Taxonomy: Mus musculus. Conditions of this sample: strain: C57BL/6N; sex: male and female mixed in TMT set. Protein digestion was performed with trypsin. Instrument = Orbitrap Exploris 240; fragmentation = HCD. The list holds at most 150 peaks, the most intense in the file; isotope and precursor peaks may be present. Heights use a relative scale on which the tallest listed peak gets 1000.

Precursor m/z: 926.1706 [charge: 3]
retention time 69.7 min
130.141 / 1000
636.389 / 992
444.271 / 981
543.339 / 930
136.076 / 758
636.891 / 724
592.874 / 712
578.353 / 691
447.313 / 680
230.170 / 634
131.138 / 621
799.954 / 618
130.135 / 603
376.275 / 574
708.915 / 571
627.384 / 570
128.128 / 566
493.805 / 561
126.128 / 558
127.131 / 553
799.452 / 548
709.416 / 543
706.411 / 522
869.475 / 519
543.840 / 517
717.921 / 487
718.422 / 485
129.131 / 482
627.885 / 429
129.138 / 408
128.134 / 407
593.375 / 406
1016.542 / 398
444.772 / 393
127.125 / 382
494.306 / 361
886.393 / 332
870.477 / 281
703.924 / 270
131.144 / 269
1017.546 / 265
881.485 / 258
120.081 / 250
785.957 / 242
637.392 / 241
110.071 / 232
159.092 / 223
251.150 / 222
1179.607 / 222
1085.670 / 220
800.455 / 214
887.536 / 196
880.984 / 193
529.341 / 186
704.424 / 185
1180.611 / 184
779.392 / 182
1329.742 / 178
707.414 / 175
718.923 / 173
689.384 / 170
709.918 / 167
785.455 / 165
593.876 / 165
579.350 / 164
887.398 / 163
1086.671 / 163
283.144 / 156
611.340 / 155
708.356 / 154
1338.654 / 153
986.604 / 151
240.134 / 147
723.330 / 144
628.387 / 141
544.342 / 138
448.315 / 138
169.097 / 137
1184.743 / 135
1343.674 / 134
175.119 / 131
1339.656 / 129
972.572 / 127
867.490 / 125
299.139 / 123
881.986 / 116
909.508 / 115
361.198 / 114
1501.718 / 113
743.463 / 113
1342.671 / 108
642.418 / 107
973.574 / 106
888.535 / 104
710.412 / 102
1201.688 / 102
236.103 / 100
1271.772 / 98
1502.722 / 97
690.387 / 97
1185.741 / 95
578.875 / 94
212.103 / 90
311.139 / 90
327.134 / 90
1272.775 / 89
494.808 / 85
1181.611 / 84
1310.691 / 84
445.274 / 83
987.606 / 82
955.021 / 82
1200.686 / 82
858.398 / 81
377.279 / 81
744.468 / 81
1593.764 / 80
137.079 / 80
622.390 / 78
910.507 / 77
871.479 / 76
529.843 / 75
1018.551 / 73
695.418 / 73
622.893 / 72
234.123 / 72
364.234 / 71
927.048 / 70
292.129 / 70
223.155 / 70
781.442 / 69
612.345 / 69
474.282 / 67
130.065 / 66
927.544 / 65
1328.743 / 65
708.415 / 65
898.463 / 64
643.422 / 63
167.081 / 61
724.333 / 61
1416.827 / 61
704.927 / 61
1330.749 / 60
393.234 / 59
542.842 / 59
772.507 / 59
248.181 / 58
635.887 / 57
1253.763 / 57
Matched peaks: 376.275 y1 +K[TMT6plex], 447.313 y2 +A, 578.353 y3 +M, 706.411 y4 +Q, 869.475 y5 +Y, 1016.542 y6 +F, 1179.607 y7 +Y, 1342.671 y8 +Y, 772.507 b3 +[TMT6plex]-NAK[TMT6plex], 887.536 b4 +D, 444.271 b4^2, 986.604 b5 +V, 493.805 b5^2, 1085.670 b6 +V, 543.339 b6^2, 1184.743 b7 +V, 592.874 b7^2, 1271.772 b8 +S, 636.389 b8^2, 717.921 b9^2 +Y, 799.452 b10^2 +Y, 880.984 b11^2 +Y, 689.384 y4-NH3, 1253.763 b8-H2O, 627.384 b8-H2O^2, 1416.827 b9-H2O, 708.915 b9-H2O^2, 283.144 internal-YF-CO, 292.129 internal-YQ, 299.139 internal-YY-CO, 311.139 internal-YF, 327.134 internal-YY, 120.081 imm F, 136.076 imm Y, 230.170 cleaved tag, 126.128 reporter ion, 127.125 reporter ion, 127.131 reporter ion, 128.128 reporter ion, 128.134 reporter ion, 129.131 reporter ion, 129.138 reporter ion, 130.135 reporter ion, 130.141 reporter ion, 131.138 reporter ion, 131.144 reporter ion, 137.079 imm Y 13C, 377.279 y1 13C, 444.772 b4^2 13C, 445.274 b4^2 13C2, 448.315 y2 13C, 494.306 b5^2 13C, 494.808 b5^2 13C2, 543.840 b6^2 13C, 544.342 b6^2 13C2, 593.375 b7^2 13C, 593.876 b7^2 13C2, 627.885 b8-H2O^2 13C, 628.387 b8-H2O^2 13C2, 636.891 b8^2 13C, 637.392 b8^2 13C2, 690.387 y4-NH3 13C, 707.414 y4 13C, 708.415 y4 13C2, 709.416 b9-H2O^2 13C, 709.918 b9-H2O^2 13C2, 718.422 b9^2 13C, 718.923 b9^2 13C2, 799.954 b10^2 13C, 800.455 b10^2 13C2, 870.477 y5 13C, 871.479 y5 13C2, 881.485 b11^2 13C, 881.986 b11^2 13C2, 888.535 b4 13C, 987.606 b5 13C, 1017.546 y6 13C, 1018.551 y6 13C2, 1086.671 b6 13C, 1180.611 y7 13C, 1181.611 y7 13C2, 1185.741 b7 13C, 1272.775 b8 13C, 1343.674 y8 13C
Possible identities:
#1 [TMT6plex]-NAK[TMT6plex]DVVVSYYYFYQMAK[TMT6plex] [0.99]
PTMs: a TMT 6/10/11-plex tag on the N-terminus, a TMT 6/10/11-plex tag on K3 and a TMT 6/10/11-plex tag on K17
Elemental formula: C123[13C]12H201N24[15N]3O33S
Monoisotopic mass: 2775.4914 Da
Precursor mass error: -0.5 ppm
Explained intensity: 79%
Cleavages seen: 14 of 16
Protein's organism: Mus musculus
Precursor neutral mass: 2775.490 Da